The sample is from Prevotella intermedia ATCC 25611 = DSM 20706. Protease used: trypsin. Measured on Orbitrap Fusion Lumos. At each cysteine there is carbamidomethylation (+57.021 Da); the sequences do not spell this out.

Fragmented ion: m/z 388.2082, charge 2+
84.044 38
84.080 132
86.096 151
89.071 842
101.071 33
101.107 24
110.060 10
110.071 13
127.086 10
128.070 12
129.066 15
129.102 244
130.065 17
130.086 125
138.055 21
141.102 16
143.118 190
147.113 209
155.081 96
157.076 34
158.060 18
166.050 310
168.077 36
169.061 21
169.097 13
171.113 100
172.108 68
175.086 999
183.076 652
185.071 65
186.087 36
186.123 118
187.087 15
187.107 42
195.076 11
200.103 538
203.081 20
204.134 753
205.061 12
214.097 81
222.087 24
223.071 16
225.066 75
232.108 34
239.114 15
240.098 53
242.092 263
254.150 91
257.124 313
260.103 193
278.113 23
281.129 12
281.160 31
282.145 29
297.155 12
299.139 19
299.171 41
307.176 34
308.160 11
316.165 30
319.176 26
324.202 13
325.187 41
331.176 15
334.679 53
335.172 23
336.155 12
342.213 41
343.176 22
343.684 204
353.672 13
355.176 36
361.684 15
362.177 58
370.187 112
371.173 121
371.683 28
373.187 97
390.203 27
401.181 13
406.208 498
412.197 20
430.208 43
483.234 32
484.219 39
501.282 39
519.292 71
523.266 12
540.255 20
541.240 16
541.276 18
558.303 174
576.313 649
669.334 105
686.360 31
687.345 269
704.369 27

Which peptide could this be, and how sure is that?
AQGIW[+15.9949]GK
Estimated probability: 90%

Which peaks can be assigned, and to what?
immonium Q-NH3 84.044; immonium K-NH3 84.080; immonium L/I 86.096; immonium Q 101.071; immonium K 101.107; y1-H2O 129.102; y1-NH3 130.086; GI-CO internal 143.118; y1 147.113; GI internal 171.113; a2 172.108; b2-NH3 183.076; QG internal 186.087; y2-H2O 186.123; y2-NH3 187.107; b2 200.103; y2 204.134; W[+15.9949]G-CO internal 232.108; b3-H2O 239.114; b3-NH3 240.098; b3 257.124; W[+15.9949]G internal 260.103; QGI internal 299.171; IW[+15.9949] internal 316.165; GIW[+15.9949] internal 373.187; y3 406.208; GIW[+15.9949]G internal 430.208; y4-H2O 501.282; y4 519.292; y5 576.313; y6-NH3 687.345; y6 704.369

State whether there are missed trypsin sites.
The peptide contains none.

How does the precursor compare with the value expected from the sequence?
The m/z calculates to 388.2085, so the error is -0.8 ppm.